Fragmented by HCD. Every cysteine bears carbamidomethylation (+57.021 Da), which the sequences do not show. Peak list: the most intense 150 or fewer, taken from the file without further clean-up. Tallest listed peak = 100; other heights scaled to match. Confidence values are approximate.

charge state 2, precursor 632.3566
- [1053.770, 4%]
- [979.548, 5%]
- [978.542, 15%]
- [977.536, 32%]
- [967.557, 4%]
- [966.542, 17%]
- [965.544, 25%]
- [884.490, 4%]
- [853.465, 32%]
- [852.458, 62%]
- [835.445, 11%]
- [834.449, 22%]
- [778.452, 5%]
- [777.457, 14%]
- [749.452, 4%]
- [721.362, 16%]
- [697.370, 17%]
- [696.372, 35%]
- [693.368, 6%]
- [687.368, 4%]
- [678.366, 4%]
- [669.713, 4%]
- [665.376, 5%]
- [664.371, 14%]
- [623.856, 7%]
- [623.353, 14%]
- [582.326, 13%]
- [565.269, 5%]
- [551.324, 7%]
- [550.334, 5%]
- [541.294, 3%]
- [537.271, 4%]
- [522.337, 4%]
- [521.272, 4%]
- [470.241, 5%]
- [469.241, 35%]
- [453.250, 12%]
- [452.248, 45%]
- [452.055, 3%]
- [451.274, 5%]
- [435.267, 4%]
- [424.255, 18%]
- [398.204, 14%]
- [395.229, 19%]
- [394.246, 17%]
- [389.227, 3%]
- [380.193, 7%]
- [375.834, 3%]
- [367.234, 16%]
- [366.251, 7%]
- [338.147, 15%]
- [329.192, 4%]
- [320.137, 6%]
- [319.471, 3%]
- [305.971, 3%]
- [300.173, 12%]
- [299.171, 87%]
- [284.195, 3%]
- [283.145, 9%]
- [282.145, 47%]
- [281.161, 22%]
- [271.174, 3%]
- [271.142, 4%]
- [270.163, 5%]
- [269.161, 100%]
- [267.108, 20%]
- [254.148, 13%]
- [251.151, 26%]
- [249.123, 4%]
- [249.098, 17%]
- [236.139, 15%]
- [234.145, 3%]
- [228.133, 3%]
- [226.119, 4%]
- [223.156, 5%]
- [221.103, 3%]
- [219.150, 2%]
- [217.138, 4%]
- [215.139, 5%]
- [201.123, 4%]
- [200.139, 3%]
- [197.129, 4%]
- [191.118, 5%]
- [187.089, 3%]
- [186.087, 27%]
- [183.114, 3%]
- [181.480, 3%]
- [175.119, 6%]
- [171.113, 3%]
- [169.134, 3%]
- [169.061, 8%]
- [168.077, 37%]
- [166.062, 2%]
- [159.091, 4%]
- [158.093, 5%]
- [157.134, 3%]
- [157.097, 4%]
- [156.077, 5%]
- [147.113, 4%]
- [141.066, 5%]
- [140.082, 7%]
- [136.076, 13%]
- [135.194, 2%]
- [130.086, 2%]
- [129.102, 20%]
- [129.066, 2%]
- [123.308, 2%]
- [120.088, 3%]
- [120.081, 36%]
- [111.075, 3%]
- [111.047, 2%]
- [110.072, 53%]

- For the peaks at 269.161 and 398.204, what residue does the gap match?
  The spacing comes out at 129.043. That corresponds to glutamate (E), residue mass 129.043.

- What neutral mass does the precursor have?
  1262.699 Da, where the mass equals 2 times (m/z − 1.00728).

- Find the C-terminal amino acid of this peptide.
  The residue is leucine or isoleucine (L/I).

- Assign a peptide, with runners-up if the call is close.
  QGLLGVNIAEHL 99%

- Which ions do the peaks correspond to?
  y2 at 269.16 | y3 at 398.20 | y4 at 469.24 | y5 at 582.33 | y6 at 696.37 | y8 at 852.46 | y9 at 965.54 | b2 at 186.09 | b3 at 299.17 | y2-18 at 251.15 | y3-18 at 380.19 | y8-18 at 834.45 | b2-18 at 168.08 | b2-17 at 169.06 | b3-18 at 281.16 | b3-17 at 282.15 | b4-18 at 394.25 | b4-17 at 395.23 | b5-17 at 452.25 | b6-18 at 550.33 | b6-17 at 551.32 | b7-18 at 664.37 | b8-18 at 777.46 | b10-18 at 977.54 | a2 at 158.09 | a3 at 271.17 | p-18(2+) at 623.35 | internal GV-28 at 129.10 | internal GV at 157.10 | internal GL at 171.11 | internal NI-28 at 200.14 | internal NI at 228.13 | internal EH-18 at 249.10 | internal EH at 267.11 | internal GVN at 271.14 | internal GLL at 284.20 | internal AEH-18 at 320.14 | internal AEH at 338.15 | immonium H at 110.07 | immonium H+i at 111.08 | b2+i at 187.09 | y2+i at 270.16 | b3+i at 300.17 | b5-17+i at 453.25 | y4+i at 470.24 | p-18(2+)+i at 623.86 | b7-18+i at 665.38 | y6+i at 697.37 | y8-18+i at 835.45 | y8+i at 853.47 | y9+i at 966.54 | b10-18+i at 978.54 | b10-18+2i at 979.55

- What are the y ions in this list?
  y2, y3, y4, y5, y6, y8 and y9.

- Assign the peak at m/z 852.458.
  The ion y8 gives the peak at m/z 852.458; it corresponds to the last 8 residues (GVNIAEHL), charge 1+.

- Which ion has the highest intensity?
  Identity of m/z 269.161: y2 - the last 2 residues (HL), charge 1+.

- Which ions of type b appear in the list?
  b2 and b3.